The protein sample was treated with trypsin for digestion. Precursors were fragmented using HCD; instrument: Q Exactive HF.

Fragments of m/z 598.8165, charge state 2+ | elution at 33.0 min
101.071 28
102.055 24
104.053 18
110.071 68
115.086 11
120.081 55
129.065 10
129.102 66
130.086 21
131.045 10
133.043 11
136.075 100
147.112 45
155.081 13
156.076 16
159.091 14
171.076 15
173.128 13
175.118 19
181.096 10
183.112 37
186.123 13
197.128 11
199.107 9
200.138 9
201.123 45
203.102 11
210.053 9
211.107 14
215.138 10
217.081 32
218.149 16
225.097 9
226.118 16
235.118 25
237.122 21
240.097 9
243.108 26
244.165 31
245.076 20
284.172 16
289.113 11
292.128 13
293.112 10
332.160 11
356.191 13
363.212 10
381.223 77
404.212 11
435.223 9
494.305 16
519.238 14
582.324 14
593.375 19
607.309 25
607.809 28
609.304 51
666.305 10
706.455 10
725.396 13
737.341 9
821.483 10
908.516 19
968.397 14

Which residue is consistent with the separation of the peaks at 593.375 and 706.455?
Gap 113.080: leucine or isoleucine (L/I), residue mass 113.084.

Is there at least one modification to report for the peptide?
Yep: carbamylation on the N-terminus.

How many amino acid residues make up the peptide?
A total of 11 residues.

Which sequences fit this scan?
[Carbamyl]-SGTSDIVLPHK
Reliability: 85%
Not ruled out: something else 15%

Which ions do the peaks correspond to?
y1: 147.112
y2: 284.172
y3: 381.223
y4: 494.305
y5: 593.375
y6: 706.455
y7: 821.483
y8: 908.516
b1: 131.045
b3: 289.113
y1-H2O: 129.102
y1-NH3: 130.086
y3-H2O: 363.212
H immonium: 110.071

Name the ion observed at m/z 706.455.
Peak at m/z 706.455, assigned y6: the last 6 residues (IVLPHK), charge 1+.

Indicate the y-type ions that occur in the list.
y1, y2, y3, y4, y5, y6, y7 and y8.